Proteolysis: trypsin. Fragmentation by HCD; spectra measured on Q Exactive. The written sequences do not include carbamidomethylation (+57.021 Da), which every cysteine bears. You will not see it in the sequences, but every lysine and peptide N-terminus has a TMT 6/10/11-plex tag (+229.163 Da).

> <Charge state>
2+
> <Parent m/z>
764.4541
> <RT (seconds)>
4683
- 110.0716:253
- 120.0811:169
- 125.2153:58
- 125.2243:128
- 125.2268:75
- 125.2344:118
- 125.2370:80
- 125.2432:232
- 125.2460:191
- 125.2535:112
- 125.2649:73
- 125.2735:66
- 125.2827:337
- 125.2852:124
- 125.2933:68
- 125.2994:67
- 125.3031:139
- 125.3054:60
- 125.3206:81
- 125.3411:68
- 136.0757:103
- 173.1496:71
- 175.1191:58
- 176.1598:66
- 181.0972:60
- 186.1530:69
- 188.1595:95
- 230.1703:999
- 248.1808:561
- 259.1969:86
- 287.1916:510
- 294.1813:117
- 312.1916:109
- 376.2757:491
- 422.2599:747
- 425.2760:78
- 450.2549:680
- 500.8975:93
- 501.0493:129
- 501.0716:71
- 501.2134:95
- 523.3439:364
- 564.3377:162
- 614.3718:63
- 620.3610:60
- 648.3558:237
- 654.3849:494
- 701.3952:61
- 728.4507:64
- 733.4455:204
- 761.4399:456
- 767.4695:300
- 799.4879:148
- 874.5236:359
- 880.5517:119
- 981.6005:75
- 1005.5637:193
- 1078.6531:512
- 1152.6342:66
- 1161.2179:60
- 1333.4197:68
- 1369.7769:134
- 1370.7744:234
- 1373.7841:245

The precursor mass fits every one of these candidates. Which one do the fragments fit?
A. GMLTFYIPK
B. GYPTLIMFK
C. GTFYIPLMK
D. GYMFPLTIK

Option B, GYPTLIMFK.

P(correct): 99%
Peak identities:
376.2757: y1
523.3439: y2
654.3849: y3
767.4695: y4
880.5517: y5
981.6005: y6
1078.6531: y7
287.1916: b1
450.2549: b2
648.3558: b4
761.4399: b5
874.5236: b6
1005.5637: b7
1152.6342: b8
259.1969: a1
422.2599: a2
620.3610: a4
733.4455: a5
294.1813: PTL-H2O internal
312.1916: PTL internal
425.2760: PTLI internal
120.0811: immonium F
136.0757: immonium Y
230.1703: intact tag